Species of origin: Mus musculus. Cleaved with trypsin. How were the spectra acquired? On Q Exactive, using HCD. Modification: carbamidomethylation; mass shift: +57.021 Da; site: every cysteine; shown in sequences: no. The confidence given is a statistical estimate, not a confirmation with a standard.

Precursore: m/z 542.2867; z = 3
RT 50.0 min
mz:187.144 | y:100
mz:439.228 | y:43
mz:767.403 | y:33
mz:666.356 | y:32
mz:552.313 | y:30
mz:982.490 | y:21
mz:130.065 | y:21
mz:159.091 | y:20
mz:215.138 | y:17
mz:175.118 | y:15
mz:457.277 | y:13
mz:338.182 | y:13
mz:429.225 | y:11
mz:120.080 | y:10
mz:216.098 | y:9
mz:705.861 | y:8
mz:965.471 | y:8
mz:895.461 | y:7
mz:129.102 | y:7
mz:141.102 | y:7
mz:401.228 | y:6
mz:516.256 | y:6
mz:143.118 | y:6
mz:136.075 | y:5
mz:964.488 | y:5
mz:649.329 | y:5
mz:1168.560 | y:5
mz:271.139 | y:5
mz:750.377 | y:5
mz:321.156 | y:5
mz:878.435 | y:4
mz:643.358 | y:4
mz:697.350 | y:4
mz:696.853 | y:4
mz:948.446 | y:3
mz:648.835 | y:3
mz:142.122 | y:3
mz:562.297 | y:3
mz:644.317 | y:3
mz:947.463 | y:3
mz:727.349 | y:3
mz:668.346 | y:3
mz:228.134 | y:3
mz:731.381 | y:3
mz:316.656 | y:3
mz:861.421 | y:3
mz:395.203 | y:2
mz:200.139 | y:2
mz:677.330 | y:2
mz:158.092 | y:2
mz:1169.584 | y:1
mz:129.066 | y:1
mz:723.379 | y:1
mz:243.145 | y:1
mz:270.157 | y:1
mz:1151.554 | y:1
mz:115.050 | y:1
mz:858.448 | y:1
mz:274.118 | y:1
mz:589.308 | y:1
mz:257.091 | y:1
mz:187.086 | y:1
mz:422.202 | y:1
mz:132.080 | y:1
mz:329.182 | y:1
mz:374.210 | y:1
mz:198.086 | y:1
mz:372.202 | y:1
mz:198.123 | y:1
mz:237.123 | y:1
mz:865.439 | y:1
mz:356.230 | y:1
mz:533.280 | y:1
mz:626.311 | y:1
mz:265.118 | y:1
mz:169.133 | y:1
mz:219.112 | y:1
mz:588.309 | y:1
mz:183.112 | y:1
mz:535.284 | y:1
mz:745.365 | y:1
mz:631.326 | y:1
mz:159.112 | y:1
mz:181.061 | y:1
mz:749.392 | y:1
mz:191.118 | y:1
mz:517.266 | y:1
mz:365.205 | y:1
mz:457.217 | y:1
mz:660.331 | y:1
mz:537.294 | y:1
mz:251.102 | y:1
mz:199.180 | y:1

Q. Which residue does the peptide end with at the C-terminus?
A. Arginine, written R.

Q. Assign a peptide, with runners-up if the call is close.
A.
1. TLK[+114.0429]WSQTNLTYR 0.99

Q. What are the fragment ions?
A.
136.075 → imm(Y)
158.092 → y1-NH3
159.091 → imm(W)
175.118 → y1
187.144 → a2
198.086 → internal SQ-H2O
200.139 → internal NL-CO
215.138 → b2
216.098 → internal SQ
228.134 → internal NL
237.123 → internal TY-CO
265.118 → internal TY
274.118 → internal WS
321.156 → y2-NH3
329.182 → internal TNL
338.182 → y2
356.230 → internal LK[+114.0429]
401.228 → internal K[+114.0429]W-CO
422.202 → y3-NH3
429.225 → internal K[+114.0429]W
439.228 → y3
457.277 → b3
516.256 → internal K[+114.0429]WS
535.284 → y4-NH3
552.313 → y4
643.358 → b4
644.317 → internal K[+114.0429]WSQ
649.329 → y5-NH3
666.356 → y5
696.853 → y10-H2O++
697.350 → y10-NH3++
705.861 → y10++
749.392 → y6-H2O
750.377 → y6-NH3
767.403 → y6
858.448 → b6
878.435 → y7-NH3
895.461 → y7
964.488 → y8-H2O
965.471 → y8-NH3
982.490 → y8
1151.554 → y9-NH3
1168.560 → y9
1169.584 → b9-NH3

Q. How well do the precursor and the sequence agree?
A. By calculation the m/z is 542.2862, which means an error of +0.8 ppm.